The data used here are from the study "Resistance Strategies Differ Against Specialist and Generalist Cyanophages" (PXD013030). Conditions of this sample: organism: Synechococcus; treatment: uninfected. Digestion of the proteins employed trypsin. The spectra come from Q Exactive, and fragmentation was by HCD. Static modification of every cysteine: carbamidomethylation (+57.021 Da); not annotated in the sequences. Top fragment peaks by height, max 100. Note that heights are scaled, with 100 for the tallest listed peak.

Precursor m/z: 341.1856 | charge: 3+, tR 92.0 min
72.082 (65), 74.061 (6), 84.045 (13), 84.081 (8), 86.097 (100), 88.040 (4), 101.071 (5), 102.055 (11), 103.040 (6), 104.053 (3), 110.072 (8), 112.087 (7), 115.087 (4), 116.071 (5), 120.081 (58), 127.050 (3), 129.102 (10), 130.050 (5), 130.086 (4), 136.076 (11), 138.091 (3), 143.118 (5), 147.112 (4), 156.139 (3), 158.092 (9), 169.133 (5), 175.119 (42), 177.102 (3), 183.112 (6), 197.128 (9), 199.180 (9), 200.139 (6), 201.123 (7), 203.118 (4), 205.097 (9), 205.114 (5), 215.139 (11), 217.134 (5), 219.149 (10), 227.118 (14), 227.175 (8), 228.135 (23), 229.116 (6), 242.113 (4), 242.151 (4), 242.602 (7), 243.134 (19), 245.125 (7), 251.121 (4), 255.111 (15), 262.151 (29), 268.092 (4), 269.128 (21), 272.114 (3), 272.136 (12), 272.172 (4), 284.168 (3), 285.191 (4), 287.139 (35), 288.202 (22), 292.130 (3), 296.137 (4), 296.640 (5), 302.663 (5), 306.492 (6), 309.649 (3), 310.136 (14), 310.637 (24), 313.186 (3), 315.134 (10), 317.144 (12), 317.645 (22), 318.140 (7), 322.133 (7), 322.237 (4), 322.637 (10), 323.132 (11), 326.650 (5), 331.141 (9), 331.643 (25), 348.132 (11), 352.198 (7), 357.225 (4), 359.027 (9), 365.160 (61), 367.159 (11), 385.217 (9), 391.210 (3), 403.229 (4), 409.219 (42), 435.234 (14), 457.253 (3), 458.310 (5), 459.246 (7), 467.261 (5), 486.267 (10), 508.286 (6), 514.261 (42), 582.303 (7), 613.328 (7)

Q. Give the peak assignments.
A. 175.119 = y1; 262.151 = y2; 409.219 = y3; 205.114 = y3++; 508.286 = y4; 272.136 = b2; 385.217 = b3; 514.261 = b4; 613.328 = b5; 158.092 = y1-NH3; 245.125 = y2-NH3; 391.210 = y3-H2O; 255.111 = b2-NH3; 88.040 = a1; 357.225 = a3; 486.267 = a4; 72.082 = immonium V; 84.045 = immonium E-H2O; 86.097 = immonium L/I; 102.055 = immonium E; 112.087 = immonium R-NH3; 120.081 = immonium F

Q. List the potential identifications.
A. DRLEVFSR
Assignment confidence: firm, 99%